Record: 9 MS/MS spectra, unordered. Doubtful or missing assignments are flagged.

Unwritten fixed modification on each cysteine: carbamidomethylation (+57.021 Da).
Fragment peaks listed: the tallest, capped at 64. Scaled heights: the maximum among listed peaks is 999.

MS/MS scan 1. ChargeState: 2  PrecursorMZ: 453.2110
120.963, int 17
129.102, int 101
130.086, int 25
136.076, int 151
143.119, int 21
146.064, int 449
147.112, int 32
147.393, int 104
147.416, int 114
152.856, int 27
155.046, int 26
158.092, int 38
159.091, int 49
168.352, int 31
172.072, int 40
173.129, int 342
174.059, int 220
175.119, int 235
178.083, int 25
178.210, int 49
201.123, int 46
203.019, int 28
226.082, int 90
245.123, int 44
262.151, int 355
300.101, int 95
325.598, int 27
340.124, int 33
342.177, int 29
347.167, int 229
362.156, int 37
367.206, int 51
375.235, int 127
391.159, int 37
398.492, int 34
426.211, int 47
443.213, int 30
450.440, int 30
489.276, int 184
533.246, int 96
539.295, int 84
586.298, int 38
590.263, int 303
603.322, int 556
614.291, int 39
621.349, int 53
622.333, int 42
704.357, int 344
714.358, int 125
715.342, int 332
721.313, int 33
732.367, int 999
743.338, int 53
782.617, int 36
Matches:
- (+42.01)-MENNLSR (98%)
Explained peaks: y1 (175.119); y2 (262.151); y3 (375.235); y4 (489.276); y5 (603.322); y6 (732.367); b1 (174.059); y1-NH3 (158.092); y2-NH3 (245.123); y5-NH3 (586.298); y6-H2O (714.358); y6-NH3 (715.342); a1 (146.064); LS-CO internal (173.129); LS internal (201.123); NNL internal (342.177)

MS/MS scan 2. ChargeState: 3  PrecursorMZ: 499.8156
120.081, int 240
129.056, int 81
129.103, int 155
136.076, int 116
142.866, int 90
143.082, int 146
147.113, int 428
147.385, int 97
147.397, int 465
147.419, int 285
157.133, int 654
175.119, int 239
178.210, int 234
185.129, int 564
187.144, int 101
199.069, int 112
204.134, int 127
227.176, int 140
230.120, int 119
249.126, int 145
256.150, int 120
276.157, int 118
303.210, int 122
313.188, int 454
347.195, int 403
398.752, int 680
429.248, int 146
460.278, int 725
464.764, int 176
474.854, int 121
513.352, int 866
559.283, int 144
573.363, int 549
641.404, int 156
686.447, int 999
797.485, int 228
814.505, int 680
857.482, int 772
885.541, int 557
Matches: unassigned

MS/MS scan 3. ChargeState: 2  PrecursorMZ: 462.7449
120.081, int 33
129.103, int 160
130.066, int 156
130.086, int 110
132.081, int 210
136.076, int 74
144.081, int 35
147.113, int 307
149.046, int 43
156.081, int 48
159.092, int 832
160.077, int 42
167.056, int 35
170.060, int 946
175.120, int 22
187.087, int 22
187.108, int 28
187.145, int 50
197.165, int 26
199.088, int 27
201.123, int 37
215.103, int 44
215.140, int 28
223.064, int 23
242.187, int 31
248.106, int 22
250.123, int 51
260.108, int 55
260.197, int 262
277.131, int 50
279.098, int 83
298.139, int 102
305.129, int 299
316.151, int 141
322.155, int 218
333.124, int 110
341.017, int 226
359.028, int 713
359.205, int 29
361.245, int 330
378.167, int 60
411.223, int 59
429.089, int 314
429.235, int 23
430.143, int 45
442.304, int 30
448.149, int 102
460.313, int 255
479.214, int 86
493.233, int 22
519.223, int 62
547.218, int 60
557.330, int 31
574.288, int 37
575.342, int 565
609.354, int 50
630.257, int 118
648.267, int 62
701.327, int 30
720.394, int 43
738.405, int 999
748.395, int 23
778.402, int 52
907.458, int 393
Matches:
- WYDVTLK (99%)
Explained peaks: y1 (147.113); y2 (260.197); y3 (361.245); y4 (460.313); y5 (575.342); y6 (738.405); y1-H2O (129.103); y1-NH3 (130.086); y2-H2O (242.187); y4-H2O (442.304); y5-H2O (557.330); y6-H2O (720.394); a2 (322.155); DV-CO internal (187.108); TL-CO internal (187.145); VT internal (201.123); DV internal (215.103); TL internal (215.140); YD internal (279.098); DVT-H2O internal (298.139); DVT internal (316.151); YDV internal (378.167); DVTL internal (429.235); YDVT internal (479.214); imm Y (136.076); imm W (159.092)

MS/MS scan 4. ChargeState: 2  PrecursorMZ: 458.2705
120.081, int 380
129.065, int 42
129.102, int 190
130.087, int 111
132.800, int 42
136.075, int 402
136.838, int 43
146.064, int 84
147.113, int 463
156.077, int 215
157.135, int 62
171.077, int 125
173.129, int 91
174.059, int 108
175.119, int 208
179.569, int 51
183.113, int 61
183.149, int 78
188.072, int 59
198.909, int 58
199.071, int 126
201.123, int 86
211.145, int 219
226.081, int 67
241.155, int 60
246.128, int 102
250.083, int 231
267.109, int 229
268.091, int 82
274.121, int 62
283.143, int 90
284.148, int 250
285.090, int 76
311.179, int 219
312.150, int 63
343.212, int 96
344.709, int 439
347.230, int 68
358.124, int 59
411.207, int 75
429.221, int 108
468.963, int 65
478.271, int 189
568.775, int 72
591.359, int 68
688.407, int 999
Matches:
- GAVPLMSIK (95%)
Explained peaks: y1 (147.113); y3 (347.230); y4 (478.271); y5 (591.359); y6 (688.407); y6++ (344.709); b2 (129.065); y1-H2O (129.102); y1-NH3 (130.087); PLMS internal (429.221)

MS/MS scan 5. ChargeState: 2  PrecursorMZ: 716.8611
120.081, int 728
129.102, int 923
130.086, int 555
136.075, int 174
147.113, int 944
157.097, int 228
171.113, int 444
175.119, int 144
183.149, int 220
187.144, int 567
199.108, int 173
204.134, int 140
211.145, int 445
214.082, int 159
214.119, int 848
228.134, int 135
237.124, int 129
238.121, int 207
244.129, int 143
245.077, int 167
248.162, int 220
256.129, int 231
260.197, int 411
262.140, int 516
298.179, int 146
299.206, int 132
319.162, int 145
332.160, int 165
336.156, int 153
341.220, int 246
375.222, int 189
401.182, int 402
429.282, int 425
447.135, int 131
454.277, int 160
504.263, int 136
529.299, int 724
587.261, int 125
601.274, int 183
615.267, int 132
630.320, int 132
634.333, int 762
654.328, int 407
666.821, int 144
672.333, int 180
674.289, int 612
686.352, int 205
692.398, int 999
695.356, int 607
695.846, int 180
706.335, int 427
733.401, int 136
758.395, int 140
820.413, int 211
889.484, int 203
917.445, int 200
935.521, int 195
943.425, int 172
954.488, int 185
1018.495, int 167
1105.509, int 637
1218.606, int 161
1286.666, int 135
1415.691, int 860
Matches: none found

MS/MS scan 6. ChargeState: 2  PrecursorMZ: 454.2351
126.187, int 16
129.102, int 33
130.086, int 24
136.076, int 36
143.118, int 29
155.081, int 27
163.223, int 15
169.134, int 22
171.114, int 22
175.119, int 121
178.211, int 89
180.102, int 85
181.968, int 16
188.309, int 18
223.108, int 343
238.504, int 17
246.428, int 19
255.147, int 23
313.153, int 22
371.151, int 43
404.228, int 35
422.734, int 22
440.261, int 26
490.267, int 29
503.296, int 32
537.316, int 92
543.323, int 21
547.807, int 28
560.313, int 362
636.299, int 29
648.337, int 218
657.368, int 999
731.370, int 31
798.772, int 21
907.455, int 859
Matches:
- SYPGVQTR (75%)
Explained peaks: y1 (175.119); y3 (404.228); y4 (503.296); y5 (560.313); y6 (657.368); a2 (223.108); PG internal (155.081); imm Y (136.076)

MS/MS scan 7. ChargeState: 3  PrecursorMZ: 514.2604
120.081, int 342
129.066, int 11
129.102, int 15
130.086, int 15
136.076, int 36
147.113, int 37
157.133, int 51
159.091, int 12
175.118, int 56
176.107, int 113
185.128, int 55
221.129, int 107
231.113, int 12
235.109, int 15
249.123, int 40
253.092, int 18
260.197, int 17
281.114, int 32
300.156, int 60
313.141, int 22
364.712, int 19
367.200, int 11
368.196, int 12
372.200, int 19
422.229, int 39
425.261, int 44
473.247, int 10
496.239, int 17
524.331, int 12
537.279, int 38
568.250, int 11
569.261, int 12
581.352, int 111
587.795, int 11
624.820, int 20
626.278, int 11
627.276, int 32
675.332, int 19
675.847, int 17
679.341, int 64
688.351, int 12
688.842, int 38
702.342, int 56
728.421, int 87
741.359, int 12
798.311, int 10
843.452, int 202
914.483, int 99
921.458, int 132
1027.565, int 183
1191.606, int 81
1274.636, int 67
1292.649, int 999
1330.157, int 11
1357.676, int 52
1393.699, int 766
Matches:
- FTTNRPWTSQFR (80%)
Explained peaks: y1 (175.118); y4 (537.279); y7 (921.458); y9 (1191.606); y10 (1292.649); y11 (1393.699); b2 (249.123); y9-NH3++ (587.795); y10-H2O (1274.636); y11-H2O++ (688.351); y11-NH3++ (688.842); b2-H2O (231.113); a2 (221.129); TNR internal (372.200); TTNR internal (473.247); imm F (120.081); imm W (159.091)

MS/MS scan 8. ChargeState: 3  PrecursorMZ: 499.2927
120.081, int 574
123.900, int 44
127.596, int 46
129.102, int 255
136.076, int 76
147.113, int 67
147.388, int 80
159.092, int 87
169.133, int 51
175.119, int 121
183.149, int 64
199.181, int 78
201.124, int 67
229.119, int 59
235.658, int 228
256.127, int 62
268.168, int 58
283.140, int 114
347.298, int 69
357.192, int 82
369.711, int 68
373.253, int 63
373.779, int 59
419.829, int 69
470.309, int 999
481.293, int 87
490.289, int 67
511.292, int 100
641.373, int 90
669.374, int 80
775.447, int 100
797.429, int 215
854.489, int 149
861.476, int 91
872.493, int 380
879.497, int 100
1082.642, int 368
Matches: no reliable match

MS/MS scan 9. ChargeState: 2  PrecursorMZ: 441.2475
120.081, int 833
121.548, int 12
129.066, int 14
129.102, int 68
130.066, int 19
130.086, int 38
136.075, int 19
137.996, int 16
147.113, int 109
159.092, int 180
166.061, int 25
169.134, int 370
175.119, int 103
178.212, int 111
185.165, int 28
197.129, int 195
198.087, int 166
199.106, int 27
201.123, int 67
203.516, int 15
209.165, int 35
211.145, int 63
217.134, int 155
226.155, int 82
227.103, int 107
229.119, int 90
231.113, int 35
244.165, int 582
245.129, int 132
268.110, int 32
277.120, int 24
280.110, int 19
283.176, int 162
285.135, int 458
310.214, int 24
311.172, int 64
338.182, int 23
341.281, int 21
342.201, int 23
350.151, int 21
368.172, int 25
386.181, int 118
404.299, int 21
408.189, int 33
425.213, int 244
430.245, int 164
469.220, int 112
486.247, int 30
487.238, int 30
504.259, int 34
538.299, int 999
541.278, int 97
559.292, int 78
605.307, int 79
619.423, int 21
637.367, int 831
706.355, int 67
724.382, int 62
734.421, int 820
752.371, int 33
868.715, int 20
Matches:
- FPVLSYR (95%)
Explained peaks: y1 (175.119); y2 (338.182); y3 (425.213); y4 (538.299); y5 (637.367); y6 (734.421); b2 (245.129); y3-NH3 (408.189); a2 (217.134); PV-CO internal (169.134); PV internal (197.129); LS internal (201.123); PVL internal (310.214); imm F (120.081); imm Y (136.075)

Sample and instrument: Organisms in this study: Spodoptera frugiperda and Trichoplusia ni. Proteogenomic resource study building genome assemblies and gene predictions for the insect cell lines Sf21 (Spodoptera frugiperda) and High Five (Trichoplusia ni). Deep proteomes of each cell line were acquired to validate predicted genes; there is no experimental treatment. The enzyme used for digestion was trypsin. Fragment peaks have been charge-reduced to 1+ wherever their charge could be determined.